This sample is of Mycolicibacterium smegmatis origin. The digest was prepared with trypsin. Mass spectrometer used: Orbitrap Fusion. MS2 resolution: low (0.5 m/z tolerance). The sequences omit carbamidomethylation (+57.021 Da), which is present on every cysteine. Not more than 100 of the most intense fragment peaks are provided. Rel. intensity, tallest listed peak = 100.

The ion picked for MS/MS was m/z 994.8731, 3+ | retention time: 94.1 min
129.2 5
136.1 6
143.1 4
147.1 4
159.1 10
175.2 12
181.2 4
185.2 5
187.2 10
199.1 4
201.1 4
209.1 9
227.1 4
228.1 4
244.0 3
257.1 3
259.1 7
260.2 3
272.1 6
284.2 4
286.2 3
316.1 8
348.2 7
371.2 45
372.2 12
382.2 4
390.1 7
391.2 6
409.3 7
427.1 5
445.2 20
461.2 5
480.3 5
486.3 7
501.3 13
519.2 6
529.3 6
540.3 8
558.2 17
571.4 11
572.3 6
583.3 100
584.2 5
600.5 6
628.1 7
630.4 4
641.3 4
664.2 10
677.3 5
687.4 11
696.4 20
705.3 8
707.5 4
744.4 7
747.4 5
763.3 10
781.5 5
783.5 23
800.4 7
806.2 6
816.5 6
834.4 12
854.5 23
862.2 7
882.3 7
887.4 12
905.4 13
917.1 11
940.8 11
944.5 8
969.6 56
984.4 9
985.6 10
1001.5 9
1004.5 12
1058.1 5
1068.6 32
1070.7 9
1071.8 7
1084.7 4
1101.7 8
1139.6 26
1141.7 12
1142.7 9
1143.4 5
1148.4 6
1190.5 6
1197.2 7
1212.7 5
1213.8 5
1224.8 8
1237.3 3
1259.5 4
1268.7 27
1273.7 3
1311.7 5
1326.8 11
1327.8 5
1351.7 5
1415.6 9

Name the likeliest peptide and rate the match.
HASLATTVYGLGTVDGINAAGLGVHALYLK, 99%

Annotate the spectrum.
136.1 = Y immonium, 147.1 = y1+, 181.2 = a2+, 209.1 = b2+, 409.3 = b4+, 480.3 = b5+, 501.3 = b10++, 558.2 = b11++, 571.4 = y11++ or y17+++, 664.2 = y13++ or b7-H2O+, 744.4 = y6+, 763.3 = b8-H2O+ or b16-H2O++, 781.5 = b8+, 854.5 = b27+++, 944.5 = b9+, 985.6 = b21++, 1001.5 = b10+, 1070.7 = y10+ or b23++, 1101.7 = y22++, 1141.7 = y11+, 1142.7 = y11+ iso1, 1212.7 = y12+, 1326.8 = y13+, 1327.8 = y13+ iso1